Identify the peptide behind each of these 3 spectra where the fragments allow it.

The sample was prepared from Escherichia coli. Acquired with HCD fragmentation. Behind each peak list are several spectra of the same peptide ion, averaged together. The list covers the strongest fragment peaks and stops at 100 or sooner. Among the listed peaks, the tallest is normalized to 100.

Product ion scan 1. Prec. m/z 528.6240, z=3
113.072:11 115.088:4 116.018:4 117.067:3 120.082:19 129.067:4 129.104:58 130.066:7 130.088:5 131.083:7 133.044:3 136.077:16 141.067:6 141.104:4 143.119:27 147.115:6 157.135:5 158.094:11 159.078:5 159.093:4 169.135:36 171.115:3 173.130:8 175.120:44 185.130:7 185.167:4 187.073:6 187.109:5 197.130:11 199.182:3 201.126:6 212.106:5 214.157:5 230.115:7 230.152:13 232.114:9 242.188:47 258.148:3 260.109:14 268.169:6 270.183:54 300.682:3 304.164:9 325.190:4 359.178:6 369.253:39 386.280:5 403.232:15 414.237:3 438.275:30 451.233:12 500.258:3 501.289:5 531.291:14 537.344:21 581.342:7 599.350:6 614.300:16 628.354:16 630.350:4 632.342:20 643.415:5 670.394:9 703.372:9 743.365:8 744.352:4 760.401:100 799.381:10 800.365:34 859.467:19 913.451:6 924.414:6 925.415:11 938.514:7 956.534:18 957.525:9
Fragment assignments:
| m/z | ion |
|---|---|
| 129.067 | internal GA |
| 129.104 | a1 |
| 133.044 | Imm-C(cam) |
| 158.094 | y1-NH3 |
| 169.135 | internal VP-CO |
| 175.120 | y1 |
| 197.130 | internal VP |
| 212.106 | internal TQ-H2O |
| 230.115 | internal TQ |
| 232.114 | internal VC[Carbamidomethyl]-CO |
| 242.188 | a2 |
| 260.109 | internal VC[Carbamidomethyl] |
| 270.183 | b2 |
| 304.164 | y2 |
| 325.190 | internal PVGA |
| 359.178 | internal VC[Carbamidomethyl]V |
| 369.253 | b3 |
| 403.232 | y3 |
| 531.291 | y4 |
| 628.354 | b5 |
| 632.342 | y5 |
| 703.372 | y6 |
| 760.401 | y7 |
| 859.467 | y8 |
| 938.514 | y9-H2O |
Hits:
  [Carbamidomethyl]-VLVC[Carbamidomethyl]VPVGATQVER, probability 0.99
Theoretical neutral mass: 1582.8501 Da
Species: Escherichia coli
Residues whose order the peaks leave open: V1-L2, C4-V5

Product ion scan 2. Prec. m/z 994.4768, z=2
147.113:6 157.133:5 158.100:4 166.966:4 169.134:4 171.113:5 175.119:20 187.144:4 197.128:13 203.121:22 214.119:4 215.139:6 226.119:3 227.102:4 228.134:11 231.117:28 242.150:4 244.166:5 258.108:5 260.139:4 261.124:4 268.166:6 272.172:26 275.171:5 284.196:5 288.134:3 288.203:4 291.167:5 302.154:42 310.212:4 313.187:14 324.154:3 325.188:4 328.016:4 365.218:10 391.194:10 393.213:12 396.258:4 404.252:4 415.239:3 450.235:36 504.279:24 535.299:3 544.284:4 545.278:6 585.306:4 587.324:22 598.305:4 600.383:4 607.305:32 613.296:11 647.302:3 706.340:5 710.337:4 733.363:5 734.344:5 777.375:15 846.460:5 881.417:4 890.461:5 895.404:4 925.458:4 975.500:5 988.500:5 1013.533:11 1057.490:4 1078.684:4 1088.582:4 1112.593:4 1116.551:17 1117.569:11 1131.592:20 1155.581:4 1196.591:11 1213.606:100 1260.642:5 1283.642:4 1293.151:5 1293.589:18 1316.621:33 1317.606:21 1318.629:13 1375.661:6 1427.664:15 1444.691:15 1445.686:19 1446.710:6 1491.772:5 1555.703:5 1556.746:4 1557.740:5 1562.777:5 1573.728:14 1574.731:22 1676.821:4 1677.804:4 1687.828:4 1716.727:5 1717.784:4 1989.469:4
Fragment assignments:
| m/z | ion |
|---|---|
| 171.113 | internal VA |
| 175.119 | y1 |
| 203.121 | a2 |
| 227.102 | internal PE |
| 231.117 | b2 |
| 258.108 | internal EQ |
| 284.196 | internal VAL |
| 302.154 | b3 |
| 324.154 | internal PPE |
| 391.194 | y3 |
| 415.239 | b4 |
| 504.279 | y4 |
| 544.284 | b5 |
| 598.305 | y11-H2O(2+) |
| 607.305 | y11(2+) |
| 706.340 | y6 |
| 777.375 | y7 |
| 890.461 | y8 |
| 1116.551 | y10 |
| 1117.569 | y10 M+1 |
| 1196.591 | y11-NH3 |
| 1213.606 | y11 |
| 1316.621 | y12 |
| 1317.606 | y12 M+1 |
| 1318.629 | y12 M+2 |
| 1427.664 | y13-NH3 |
| 1444.691 | y13 |
| 1445.686 | y13 M+1 |
| 1446.710 | y13 M+2 |
| 1555.703 | y14-H2O |
| 1573.728 | y14 |
| 1574.731 | y14 M+1 |
Hits:
  MVALEQCPPELASDISER, probability 0.99
Theoretical neutral mass: 1986.9391 Da
Species: Escherichia coli
Residues whose order the peaks leave open: M1-V2, P9-E10, S13-D14, S16-E17

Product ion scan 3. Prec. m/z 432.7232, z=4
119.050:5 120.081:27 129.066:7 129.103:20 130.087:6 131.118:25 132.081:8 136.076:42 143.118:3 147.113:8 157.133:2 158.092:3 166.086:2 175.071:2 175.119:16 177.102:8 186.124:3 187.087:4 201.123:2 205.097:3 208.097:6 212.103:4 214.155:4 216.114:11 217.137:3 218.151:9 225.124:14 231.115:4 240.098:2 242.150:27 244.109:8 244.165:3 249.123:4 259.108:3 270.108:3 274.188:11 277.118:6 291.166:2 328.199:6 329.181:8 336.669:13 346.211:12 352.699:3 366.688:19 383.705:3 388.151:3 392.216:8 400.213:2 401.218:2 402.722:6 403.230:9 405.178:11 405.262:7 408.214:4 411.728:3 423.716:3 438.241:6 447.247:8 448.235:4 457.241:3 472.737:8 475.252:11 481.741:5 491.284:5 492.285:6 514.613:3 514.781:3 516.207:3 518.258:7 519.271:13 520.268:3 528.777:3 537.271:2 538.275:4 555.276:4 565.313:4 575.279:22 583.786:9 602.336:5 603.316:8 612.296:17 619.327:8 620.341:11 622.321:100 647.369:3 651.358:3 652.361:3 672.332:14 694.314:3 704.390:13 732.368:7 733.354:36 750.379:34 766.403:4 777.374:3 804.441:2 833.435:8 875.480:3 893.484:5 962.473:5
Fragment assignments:
| m/z | ion |
|---|---|
| 136.076 | Imm-Y |
| 143.118 | a1 |
| 158.092 | y1-NH3 |
| 175.119 | y1 |
| 270.108 | internal PGD |
| 274.188 | y2 |
| 329.181 | internal IGSA |
| 336.669 | y6(2+) |
| 402.722 | b7-H2O(2+) |
| 403.230 | y3 |
| 411.728 | b7(2+) |
| 438.241 | b8-H2O(2+) |
| 447.247 | b8(2+) |
| 518.258 | y4 |
| 520.268 | b9-NH3(2+) |
| 528.777 | b9(2+) |
| 565.313 | b4 |
| 575.279 | y5 |
| 672.332 | y6 |
| 804.441 | b7-H2O |
| 875.480 | b8-H2O |
| 893.484 | b8 |
Hits:
  [Carbamidomethyl]-IKHEIGSAYPGDEVR, probability 0.50
  IKH[Carbamidomethyl]EIGSAYPGDEVR, probability 0.35
  IK[Carbamidomethyl]HEIGSAYPGDEVR, probability 0.05
  IKHE[Carbamidomethyl]IGSAYPGDEVR, probability 0.05
These differ only in where the modification sits.
Species: Escherichia coli